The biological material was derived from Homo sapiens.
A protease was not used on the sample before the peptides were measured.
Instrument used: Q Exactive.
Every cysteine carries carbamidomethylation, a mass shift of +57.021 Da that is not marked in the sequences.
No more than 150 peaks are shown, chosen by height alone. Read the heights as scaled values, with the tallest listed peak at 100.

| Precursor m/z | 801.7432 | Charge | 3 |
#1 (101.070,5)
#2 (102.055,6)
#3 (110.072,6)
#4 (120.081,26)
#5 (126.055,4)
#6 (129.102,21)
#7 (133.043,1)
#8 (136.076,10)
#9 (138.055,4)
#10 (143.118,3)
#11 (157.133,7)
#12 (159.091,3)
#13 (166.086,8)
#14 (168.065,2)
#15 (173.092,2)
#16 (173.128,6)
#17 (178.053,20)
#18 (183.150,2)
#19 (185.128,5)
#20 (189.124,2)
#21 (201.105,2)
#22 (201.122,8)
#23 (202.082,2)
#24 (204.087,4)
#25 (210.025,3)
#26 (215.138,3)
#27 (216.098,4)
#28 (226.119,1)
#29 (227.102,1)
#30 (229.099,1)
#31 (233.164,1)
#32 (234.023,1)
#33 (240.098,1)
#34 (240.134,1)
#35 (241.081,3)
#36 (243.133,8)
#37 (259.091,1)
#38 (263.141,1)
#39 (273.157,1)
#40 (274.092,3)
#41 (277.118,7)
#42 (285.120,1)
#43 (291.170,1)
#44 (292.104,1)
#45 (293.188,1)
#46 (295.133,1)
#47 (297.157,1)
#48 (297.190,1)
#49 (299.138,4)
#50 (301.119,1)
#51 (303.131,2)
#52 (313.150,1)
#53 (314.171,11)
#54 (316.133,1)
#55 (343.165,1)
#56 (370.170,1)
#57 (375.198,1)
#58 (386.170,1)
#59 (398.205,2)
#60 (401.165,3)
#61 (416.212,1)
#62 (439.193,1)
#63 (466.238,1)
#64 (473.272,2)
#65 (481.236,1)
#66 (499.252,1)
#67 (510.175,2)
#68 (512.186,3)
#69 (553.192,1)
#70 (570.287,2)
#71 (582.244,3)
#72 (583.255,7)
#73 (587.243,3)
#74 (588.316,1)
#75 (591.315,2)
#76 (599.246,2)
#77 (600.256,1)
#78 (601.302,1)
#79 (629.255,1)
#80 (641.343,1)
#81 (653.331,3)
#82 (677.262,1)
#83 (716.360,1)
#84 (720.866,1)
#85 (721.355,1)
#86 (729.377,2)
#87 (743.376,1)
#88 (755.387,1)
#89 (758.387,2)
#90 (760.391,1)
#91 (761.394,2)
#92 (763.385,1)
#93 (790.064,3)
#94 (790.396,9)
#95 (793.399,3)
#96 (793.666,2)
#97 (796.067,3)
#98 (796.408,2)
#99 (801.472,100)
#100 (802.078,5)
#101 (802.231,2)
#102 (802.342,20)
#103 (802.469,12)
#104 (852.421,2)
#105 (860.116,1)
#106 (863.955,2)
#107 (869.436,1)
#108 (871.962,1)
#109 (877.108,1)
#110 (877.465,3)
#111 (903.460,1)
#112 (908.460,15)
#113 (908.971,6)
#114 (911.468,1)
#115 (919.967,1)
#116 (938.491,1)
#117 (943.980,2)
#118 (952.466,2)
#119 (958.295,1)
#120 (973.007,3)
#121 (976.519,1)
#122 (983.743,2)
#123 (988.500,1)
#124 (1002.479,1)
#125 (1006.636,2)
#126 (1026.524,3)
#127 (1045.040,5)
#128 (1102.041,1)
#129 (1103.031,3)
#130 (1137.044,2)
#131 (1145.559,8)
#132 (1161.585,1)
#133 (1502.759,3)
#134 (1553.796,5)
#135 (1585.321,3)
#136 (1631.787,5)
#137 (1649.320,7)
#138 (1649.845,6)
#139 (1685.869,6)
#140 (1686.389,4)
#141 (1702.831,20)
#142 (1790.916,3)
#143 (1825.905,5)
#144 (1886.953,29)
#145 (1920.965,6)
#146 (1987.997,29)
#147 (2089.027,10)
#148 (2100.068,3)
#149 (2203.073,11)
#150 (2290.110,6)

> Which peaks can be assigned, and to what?
263.141 → y2
653.331 → y5
790.396 → y6
716.360 → y11++
1502.759 → y12
1631.787 → y13
1702.831 → y14
908.460 → y15++
1886.953 → y16
943.980 → y16++
1987.997 → y17
2089.027 → y18
1045.040 → y18++
2203.073 → y19
1102.041 → y19++
2290.110 → y20
1145.559 → y20++
201.122 → b2
416.212 → b4
743.376 → y12-NH3++
1137.044 → y20-NH3++
297.157 → b3-H2O
398.205 → b4-H2O
499.252 → b5-H2O
570.287 → b6-H2O
755.387 → b8-NH3
173.128 → a2
796.067 → prec-NH3+++
157.133 → int AI-CO
173.092 → int TA
185.128 → int AI
202.082 → int SN
216.098 → int NT
285.120 → int SNT-H2O
303.131 → int SNT
314.171 → int IAE
102.055 → imm E
110.072 → imm H
120.081 → imm F
159.091 → imm W
796.408 → prec-NH3+++ isotope

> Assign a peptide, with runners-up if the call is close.
1. LSNTTAIAEAWARLDHKFDLM: 99%